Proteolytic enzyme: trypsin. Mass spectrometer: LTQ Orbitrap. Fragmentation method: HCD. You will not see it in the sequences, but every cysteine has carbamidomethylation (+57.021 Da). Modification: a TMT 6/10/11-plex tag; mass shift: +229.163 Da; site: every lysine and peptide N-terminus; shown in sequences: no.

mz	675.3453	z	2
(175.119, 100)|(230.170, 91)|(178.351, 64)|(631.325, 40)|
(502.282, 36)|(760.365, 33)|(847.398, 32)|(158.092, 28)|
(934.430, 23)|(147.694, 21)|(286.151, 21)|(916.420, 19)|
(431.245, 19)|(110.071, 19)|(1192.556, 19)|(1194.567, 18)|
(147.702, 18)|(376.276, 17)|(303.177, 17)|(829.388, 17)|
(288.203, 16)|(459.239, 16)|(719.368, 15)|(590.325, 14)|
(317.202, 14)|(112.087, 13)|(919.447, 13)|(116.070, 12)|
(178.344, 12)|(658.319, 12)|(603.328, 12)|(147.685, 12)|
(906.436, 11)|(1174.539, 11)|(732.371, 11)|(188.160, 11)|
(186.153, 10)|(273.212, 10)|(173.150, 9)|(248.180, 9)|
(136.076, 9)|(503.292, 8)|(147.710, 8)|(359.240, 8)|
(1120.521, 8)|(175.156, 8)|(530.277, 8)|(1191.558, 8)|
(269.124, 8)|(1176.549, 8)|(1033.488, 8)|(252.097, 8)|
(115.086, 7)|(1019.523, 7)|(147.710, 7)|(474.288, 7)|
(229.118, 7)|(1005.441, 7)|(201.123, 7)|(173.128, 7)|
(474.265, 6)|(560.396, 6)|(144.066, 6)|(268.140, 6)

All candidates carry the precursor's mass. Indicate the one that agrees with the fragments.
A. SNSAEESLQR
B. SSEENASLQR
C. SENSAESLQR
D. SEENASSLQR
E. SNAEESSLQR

Answer: E (SNAEESSLQR).

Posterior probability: 99%
Fragment ions:
mz,ion
175.12,y1
303.18,y2
503.29,y4
590.33,y5
719.37,y6
919.45,y8
1033.49,y9
317.20,b1
431.25,b2
502.28,b3
631.33,b4
760.37,b5
847.40,b6
934.43,b7
158.09,y1-NH3
286.15,y2-NH3
829.39,b6-H2O
916.42,b7-H2O
474.29,a3
603.33,a4
732.37,a5
906.44,a7
173.13,int(SL-CO)
201.12,int(SL)
112.09,imm. R-NH3
230.17,intact tag